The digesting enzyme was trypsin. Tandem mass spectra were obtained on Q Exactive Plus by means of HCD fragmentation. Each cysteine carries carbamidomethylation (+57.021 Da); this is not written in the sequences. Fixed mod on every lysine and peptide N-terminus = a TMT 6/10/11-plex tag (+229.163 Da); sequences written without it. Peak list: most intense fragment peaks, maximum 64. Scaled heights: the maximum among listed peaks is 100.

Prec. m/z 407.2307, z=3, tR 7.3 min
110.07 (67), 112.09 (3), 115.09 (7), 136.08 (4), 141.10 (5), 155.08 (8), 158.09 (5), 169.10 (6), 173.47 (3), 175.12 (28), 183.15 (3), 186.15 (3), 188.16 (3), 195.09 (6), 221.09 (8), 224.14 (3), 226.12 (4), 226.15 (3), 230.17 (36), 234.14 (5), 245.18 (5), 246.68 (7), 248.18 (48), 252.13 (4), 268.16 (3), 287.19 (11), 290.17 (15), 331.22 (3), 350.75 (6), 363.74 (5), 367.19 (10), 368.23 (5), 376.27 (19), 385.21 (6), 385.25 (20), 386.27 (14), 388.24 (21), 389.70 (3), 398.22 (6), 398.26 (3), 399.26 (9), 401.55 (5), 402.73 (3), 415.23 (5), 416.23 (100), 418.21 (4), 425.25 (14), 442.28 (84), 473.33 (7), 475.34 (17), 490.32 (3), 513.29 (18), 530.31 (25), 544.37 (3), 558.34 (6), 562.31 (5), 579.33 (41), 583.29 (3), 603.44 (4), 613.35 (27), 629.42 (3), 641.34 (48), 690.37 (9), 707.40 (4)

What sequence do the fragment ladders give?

Neutral mass 1218.670 Da (precursor m/z 407.2307, 3+).

y series (read from the C-terminus; start 19.018, water plus a proton):
y1 175.12: +156.10 = R
y3 385.25: +210.13 = possibly L/I + P
y4 442.28: +57.03 = G
y5 579.33: +137.05 = H
y6 707.40: +128.07 = Q
Between the last y ion and the whole peptide (MH+): 512.28 = possibly P + W, after taking off the terminal +229.16

With a proton (1.007) as the starting point, the b ladder from the N-terminus reads:
b1 287.19: +286.18 = G with the terminal +229.16
b2 416.23: +129.04 = E
b3 513.29: +97.06 = P
b4 641.34: +128.05 = Q

That gives GEPQHG[210.13]R; these steps do not settle the rest.

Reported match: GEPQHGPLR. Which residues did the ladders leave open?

210.13 = PL (calculated 210.137)
Whole peptide: calculated 1218.667 Da, measured 1218.670.

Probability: 0.99
Marked peaks:
- 175.12: y_1
- 385.25: y_3
- 442.28: y_4
- 579.33: y_5
- 290.17: y_5^2+
- 707.40: y_6
- 402.73: y_7^2+
- 287.19: b_1
- 416.23: b_2
- 513.29: b_3
- 641.34: b_4
- 389.70: b_5^2+
- 418.21: b_6^2+
- 158.09: y_1-17
- 368.23: y_3-17
- 425.25: y_4-17
- 562.31: y_5-17
- 690.37: y_6-17
- 398.22: b_2-18
- 388.24: a_2
- 613.35: a_4
- 401.55: prec-17^3+
- 155.08: internal GP
- 195.09: internal HG
- 226.12: internal PQ
- 268.16: internal GPL
- 110.07: H immonium
- 112.09: R-17 immonium
- 230.17: tag ion